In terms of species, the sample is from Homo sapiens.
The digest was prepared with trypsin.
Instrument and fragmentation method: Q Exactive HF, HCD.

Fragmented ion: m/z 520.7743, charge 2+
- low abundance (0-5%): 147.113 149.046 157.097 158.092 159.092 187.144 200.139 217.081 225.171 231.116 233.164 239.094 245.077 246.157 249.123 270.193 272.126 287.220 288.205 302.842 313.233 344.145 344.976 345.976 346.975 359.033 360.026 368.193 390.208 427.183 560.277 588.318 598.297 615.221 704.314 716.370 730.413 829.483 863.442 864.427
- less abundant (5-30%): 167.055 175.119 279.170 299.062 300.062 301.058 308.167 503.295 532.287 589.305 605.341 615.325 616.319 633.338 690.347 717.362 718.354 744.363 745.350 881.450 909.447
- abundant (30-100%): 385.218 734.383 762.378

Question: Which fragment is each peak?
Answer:
mz,ion
762.378,b6
734.383,a6
385.218,b3
881.450,a7
279.170,y2
615.325,b5-H2O
633.338,b5
532.287,b4
909.447,b7
605.341,a5
308.167,b5-H2O++
744.363,b6-H2O
745.350,b6-NH3
368.193,b3-NH3
390.208,y3-H2O
270.193,b2
249.123,internal FT

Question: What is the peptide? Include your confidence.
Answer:
#1 RLDFTEFL - 99%

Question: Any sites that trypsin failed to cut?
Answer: It contains 1, located after R1.

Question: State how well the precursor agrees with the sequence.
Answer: Taking 520.7742 as the calculated m/z, the error equals +0.2 ppm.